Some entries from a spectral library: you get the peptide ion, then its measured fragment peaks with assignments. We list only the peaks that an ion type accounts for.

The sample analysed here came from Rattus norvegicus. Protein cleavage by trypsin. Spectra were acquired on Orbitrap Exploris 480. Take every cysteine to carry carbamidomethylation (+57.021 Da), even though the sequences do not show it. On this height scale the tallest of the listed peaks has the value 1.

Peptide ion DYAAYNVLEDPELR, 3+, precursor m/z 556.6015
BEGIN PEAKS
136.076=0.394 = Imm-Y
175.119=0.214 = y1
215.139=0.073 = int(LE-28)
227.103=0.051 = int(PE)
235.107=0.095 = int(YA)
243.134=0.052 = int(LE)
251.103=0.583 = a2
257.652=0.062 = y4^2+
278.114=0.145 = int(YN)
279.098=0.173 = b2
288.203=0.217 = y2
350.134=0.206 = b3
421.172=0.130 = b4
514.298=1.000 = y4
629.324=0.141 = y5
698.280=0.061 = b6
758.367=0.346 = y6
797.350=0.074 = b7
871.451=0.236 = y7
END PEAKS
Estimated probability: 0.99

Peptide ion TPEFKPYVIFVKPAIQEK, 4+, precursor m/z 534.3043
BEGIN PEAKS
120.081=0.385 = Imm-F
129.102=1.000 = y1-18
136.076=0.130 = Imm-Y
147.113=0.154 = y1
169.097=0.061 = int(PA)
171.113=0.092 = a2
199.108=0.108 = b2
227.103=0.080 = int(PE)
261.123=0.050 = int(PY)
276.171=0.044 = int(FK)
343.197=0.159 = y6^2+
360.192=0.057 = int(PYV)
517.296=0.064 = y4
588.336=0.067 = y5
685.388=0.414 = y6
813.483=0.093 = y7
962.499=0.054 = b8
1017.077=0.047 = y17^2+
1059.619=0.057 = y9
1172.705=0.067 = y10
1531.894=0.055 = y13
END PEAKS
Estimated probability: 0.99

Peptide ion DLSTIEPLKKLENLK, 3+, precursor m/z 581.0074
BEGIN PEAKS
129.102=0.220 = y1-18
147.113=0.107 = y1
187.144=0.072 = int(TI-28)
189.087=0.063 = int(ST)
201.123=1.000 = a2
215.139=0.228 = int(TI)
229.118=0.192 = b2
243.134=0.141 = int(IE)
597.366=0.084 = y10-18^2+
616.367=0.045 = y5
713.438=0.085 = y12^2+
744.462=0.064 = y6
872.558=0.049 = y7
1082.693=0.420 = y9
1211.739=0.045 = y10
1324.821=0.078 = y11
1512.900=0.284 = y13
END PEAKS
Estimated probability: 0.99

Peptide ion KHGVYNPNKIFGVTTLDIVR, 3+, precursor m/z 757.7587
BEGIN PEAKS
120.081=0.190 = Imm-F
136.076=0.217 = Imm-Y
173.129=0.123 = int(VT-28)
175.119=0.238 = y1
185.165=0.163 = int(IV-28)
201.124=0.086 = int(VT)
212.103=0.120 = int(NP)
213.160=0.107 = int(IV)
266.162=0.141 = b2
340.198=0.114 = int(PNK)
387.272=0.150 = y3
699.357=0.197 = b6
716.434=0.140 = y6
817.478=0.342 = y7
910.454=0.164 = b8
916.553=0.118 = y8
973.568=0.606 = y9
1021.522=0.152 = b9-17
1120.637=1.000 = y10
1233.721=0.316 = y11
2006.124=0.113 = y18
END PEAKS
Estimated probability: 0.99